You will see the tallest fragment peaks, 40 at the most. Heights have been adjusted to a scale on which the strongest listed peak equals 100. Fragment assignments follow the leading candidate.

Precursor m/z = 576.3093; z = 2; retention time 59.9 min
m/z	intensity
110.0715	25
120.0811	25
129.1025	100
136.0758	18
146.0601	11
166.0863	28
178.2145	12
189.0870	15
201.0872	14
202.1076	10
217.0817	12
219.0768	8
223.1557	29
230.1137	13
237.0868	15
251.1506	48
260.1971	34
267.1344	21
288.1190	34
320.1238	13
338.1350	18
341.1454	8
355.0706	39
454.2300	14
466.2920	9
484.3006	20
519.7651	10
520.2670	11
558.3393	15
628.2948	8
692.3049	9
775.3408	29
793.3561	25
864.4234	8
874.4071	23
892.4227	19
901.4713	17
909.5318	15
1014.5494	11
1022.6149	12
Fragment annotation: 260.1971 [y2 +KL] | 901.4713 [y7] | 1014.5494 [y8 +L] | 251.1506 [b2 +HL] | 692.3049 [b5 +YDY] | 793.3561 [b6 +T] | 892.4227 [b7 +V] | 775.3408 [b6-H2O] | 874.4071 [b7-H2O] | 223.1557 [a2] | 864.4234 [a7] | 110.0715 [immonium H] | 136.0758 [immonium Y]
Ranked matches:
- HLYDYTVKL, confident, 99%
Mods: none
Calculated mass: 1150.6023 Da
Mass error: +1.6 ppm
Cleavages seen: 5 of 8
Species: Homo sapiens

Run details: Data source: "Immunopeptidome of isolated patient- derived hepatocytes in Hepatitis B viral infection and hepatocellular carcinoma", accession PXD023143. Source species: Homo sapiens. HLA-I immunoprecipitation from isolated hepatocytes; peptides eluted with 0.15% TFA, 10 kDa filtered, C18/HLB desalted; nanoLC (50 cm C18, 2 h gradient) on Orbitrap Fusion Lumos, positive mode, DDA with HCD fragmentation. Experimental condition: extract: HLA-I bound peptides (immunoprecipitation). Enzyme field: none; sample not digested. Which instrument and fragmentation? Orbitrap Fusion Lumos and HCD.